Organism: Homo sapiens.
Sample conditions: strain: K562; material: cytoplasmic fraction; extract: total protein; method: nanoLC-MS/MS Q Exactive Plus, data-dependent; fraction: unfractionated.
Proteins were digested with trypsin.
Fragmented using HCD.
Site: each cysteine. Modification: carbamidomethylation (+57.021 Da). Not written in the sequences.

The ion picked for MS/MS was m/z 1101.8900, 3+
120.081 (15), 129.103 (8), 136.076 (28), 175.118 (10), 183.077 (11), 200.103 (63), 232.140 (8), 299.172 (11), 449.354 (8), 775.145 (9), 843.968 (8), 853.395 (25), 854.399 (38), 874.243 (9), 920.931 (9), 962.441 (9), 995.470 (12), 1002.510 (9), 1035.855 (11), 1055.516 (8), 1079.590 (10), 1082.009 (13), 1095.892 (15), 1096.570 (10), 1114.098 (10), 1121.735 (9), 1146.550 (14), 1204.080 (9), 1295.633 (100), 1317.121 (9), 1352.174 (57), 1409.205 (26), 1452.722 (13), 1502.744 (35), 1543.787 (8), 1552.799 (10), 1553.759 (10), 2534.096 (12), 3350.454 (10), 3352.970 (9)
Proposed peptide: AQVTSLLGELQESQSRLEAATKECQALEGR at M+1
Confidence: 45%
Also possible: AQVTSLLGELQ[Deamidated]ESQSRLEAATKECQALEGR - 35%
A deamidated peptide is hard to tell from a heavier isotope of the unmodified one.
Measured neutral mass: 3302.648 Da (M+1 peak)
Interpreted peaks (top candidate): y1 (175.118); b2-17 (183.077); b2 (200.103); y2 (232.140); b3 (299.172); y8 (962.441); y19^2 (1082.009); prec-17^3 (1095.892); y23^2 (1295.633); y24^2 (1352.174); y27^2 (1502.744); y28-17^2 (1543.787); b15-18 (1553.759)